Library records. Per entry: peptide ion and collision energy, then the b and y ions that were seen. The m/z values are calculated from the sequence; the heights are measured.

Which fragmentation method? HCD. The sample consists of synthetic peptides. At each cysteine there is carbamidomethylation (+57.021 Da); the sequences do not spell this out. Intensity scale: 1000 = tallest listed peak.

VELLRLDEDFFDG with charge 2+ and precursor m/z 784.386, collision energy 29
191.07 -> 270 y2
229.12 -> 450 b2
338.13 -> 230 y3
342.20 -> 110 b3
542.29 -> 190 b9++
611.39 -> 140 b5
615.82 -> 60 b10++
724.47 -> 50 b6
746.87 -> 20 b12++
839.50 -> 160 b7
968.54 -> 120 b8
1083.57 -> 1000 b9
1226.57 -> 50 y10
1230.64 -> 990 b10
1339.65 -> 90 y11
1377.70 -> 190 b11

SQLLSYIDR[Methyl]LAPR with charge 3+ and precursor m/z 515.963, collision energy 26
216.10 -> 300 b2
313.71 -> 40 y5++
329.18 -> 100 b3
427.76 -> 10 y7++
509.30 -> 60 y8++
552.81 -> 330 y9++
609.35 -> 560 y10++
665.90 -> 1000 y11++

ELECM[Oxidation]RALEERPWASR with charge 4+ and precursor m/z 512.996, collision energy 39
175.12 -> 550 y1
243.13 -> 75 b2
258.15 -> 62 y6+++
262.15 -> 50 y2
308.66 -> 150 y5++
333.19 -> 112 y3
372.18 -> 25 b3
386.71 -> 238 y6++
451.24 -> 1000 y7++
457.58 -> 225 y11+++
506.59 -> 137 y12+++
515.76 -> 450 y8++
519.27 -> 150 y4
559.94 -> 125 y13+++
572.30 -> 312 y9++
602.95 -> 238 y14+++
607.82 -> 413 y10++
616.32 -> 638 y5
906.38 -> 25 b7

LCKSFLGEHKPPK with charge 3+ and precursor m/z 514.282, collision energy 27
147.11 -> 90 y1
171.11 -> 20 y3++
244.17 -> 80 y2
274.12 -> 290 b2
303.69 -> 120 y5++
341.22 -> 350 y3
368.21 -> 20 y6++
375.20 -> 20 b6++
396.72 -> 60 y7++
402.22 -> 20 b3
403.72 -> 40 b7++
453.26 -> 20 y8++
468.24 -> 30 b8++
469.31 -> 80 y4
489.25 -> 30 b4
526.80 -> 50 y9++
536.77 -> 40 b9++
570.31 -> 400 y10++
600.81 -> 110 b10++
606.37 -> 50 y5
634.36 -> 1000 y11++
636.32 -> 40 b5
649.34 -> 40 b11++
714.38 -> 450 y12++
735.41 -> 10 y6
749.40 -> 20 b6
792.44 -> 110 y7
806.42 -> 80 b7
905.52 -> 30 y8
935.47 -> 40 b8
1052.59 -> 10 y9
1072.52 -> 10 b9
1139.62 -> 30 y10
1200.62 -> 40 b10

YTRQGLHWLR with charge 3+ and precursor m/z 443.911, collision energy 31
175.12 -> 670 y1
288.20 -> 280 y2
306.17 -> 390 y4++
421.22 -> 30 b3
428.72 -> 140 b7++
474.28 -> 1000 y3
521.76 -> 40 b8++
533.31 -> 40 y8++
578.31 -> 40 b9++
583.83 -> 470 y9++
606.30 -> 250 b5
611.34 -> 380 y4
719.38 -> 530 b6
856.44 -> 50 b7

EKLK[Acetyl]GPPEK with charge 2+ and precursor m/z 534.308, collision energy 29
147.11 -> 200 y1
258.14 -> 90 b2
276.16 -> 50 y2
371.23 -> 150 b3
373.21 -> 110 y3
405.74 -> 50 y7++
469.79 -> 250 y8++
470.26 -> 280 y4
527.28 -> 1000 y5
541.33 -> 150 b4
598.36 -> 50 b5
695.41 -> 20 b6
697.39 -> 480 y6
792.46 -> 30 b7
810.47 -> 700 y7
921.50 -> 100 b8

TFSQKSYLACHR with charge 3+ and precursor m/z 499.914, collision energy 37
175.12 -> 420 y1
236.61 -> 40 y3++
249.12 -> 190 b2
272.13 -> 60 y4++
312.18 -> 220 y2
328.67 -> 40 y5++
336.16 -> 20 b3
410.20 -> 20 y6++
453.72 -> 40 y7++
464.21 -> 20 b4
472.21 -> 450 y3
517.76 -> 160 y8++
543.25 -> 1000 y4
581.79 -> 10 y9++
625.31 -> 110 y10++
656.33 -> 490 y5
679.34 -> 60 b6
698.84 -> 30 y11++
819.39 -> 390 y6
842.40 -> 30 b7
906.43 -> 840 y7
1034.52 -> 250 y8

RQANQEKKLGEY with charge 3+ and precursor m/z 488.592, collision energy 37
182.08 -> 980 y1
235.63 -> 150 b4++
285.17 -> 460 b2
299.66 -> 60 b5++
311.12 -> 20 y2
356.20 -> 500 b3
368.15 -> 30 y3
470.25 -> 1000 b4
481.23 -> 40 y4
492.27 -> 190 b8++
548.81 -> 170 b9++
577.33 -> 150 b10++
598.31 -> 440 b5
609.32 -> 300 y5
641.85 -> 160 b11++
727.35 -> 530 b6
737.42 -> 250 y6
855.44 -> 310 b7
866.46 -> 90 y7
983.54 -> 50 b8